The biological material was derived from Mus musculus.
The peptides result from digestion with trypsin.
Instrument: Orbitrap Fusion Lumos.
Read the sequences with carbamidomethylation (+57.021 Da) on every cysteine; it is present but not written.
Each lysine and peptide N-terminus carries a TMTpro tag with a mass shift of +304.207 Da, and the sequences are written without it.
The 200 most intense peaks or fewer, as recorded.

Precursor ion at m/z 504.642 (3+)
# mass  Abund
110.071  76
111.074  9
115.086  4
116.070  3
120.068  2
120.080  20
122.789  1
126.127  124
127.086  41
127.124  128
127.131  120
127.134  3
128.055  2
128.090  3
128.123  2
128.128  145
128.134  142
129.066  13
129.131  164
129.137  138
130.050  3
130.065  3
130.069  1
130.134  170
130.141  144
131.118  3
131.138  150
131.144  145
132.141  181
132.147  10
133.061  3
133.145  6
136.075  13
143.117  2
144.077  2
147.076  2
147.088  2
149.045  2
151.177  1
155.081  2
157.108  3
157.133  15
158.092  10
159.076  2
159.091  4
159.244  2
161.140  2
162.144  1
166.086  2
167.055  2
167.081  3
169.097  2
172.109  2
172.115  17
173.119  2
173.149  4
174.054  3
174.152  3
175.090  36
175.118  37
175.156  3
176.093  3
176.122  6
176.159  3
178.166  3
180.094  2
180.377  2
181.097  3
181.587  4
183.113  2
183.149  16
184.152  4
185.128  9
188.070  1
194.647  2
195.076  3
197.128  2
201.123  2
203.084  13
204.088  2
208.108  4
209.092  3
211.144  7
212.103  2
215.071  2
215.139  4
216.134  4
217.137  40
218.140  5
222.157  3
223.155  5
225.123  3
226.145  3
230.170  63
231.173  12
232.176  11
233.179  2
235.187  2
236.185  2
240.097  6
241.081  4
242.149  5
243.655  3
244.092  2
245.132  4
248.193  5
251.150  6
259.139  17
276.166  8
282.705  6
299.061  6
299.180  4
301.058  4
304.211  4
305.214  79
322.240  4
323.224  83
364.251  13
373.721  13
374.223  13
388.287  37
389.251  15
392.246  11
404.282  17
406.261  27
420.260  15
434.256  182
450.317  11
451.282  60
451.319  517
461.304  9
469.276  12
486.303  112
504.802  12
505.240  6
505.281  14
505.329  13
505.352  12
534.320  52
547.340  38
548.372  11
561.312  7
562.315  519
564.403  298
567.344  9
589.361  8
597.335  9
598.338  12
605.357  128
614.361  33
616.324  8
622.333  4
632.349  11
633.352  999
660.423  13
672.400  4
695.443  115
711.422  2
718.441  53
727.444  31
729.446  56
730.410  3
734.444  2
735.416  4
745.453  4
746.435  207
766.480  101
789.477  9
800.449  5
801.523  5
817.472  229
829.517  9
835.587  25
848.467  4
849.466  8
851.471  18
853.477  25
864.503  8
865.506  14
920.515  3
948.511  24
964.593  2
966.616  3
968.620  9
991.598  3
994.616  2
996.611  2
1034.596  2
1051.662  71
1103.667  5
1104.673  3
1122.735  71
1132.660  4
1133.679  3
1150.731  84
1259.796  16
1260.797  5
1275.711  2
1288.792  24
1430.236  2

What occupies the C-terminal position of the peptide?
Lysine, written K.

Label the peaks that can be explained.
451.319 y1, 564.403 y2, 282.705 y2 2+, 695.443 y3, 766.480 y4, 434.256 b1, 562.315 b2, 633.352 b3, 746.435 b4, 817.472 b5, 948.511 b6, 616.324 b3-NH3, 800.449 b5-NH3, 406.261 a1, 534.320 a2, 605.357 a3, 718.441 a4, 789.477 a5, 920.515 a6, 157.133 internal AI-CO, 175.090 internal AM-CO, 185.128 internal AI, 203.084 internal AM, 217.137 internal ML-CO, 245.132 internal ML, 305.214 whole tag, 126.127 reporter ion, 127.124 reporter ion, 127.131 reporter ion, 127.134 reporter ion, 128.123 reporter ion, 128.128 reporter ion, 128.134 reporter ion, 129.131 reporter ion, 129.137 reporter ion, 130.134 reporter ion, 130.141 reporter ion, 131.138 reporter ion, 131.144 reporter ion, 132.141 reporter ion, 132.147 reporter ion, 133.145 reporter ion, 176.093 internal AM-CO isotope, 204.088 internal AM isotope, 218.140 internal ML-CO isotope

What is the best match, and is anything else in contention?
EQAIAMLK
Certainty: 99%

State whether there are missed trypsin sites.
Zero missed sites.

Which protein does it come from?
Tensin-3 (Tns3, Q5SSZ5), residues 1175 to 1182.

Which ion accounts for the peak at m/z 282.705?
That's y2 2+ at m/z 282.705, in other words the last 2 residues (LK), charge 2+.

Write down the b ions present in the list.
b1, b2, b3, b4, b5 and b6.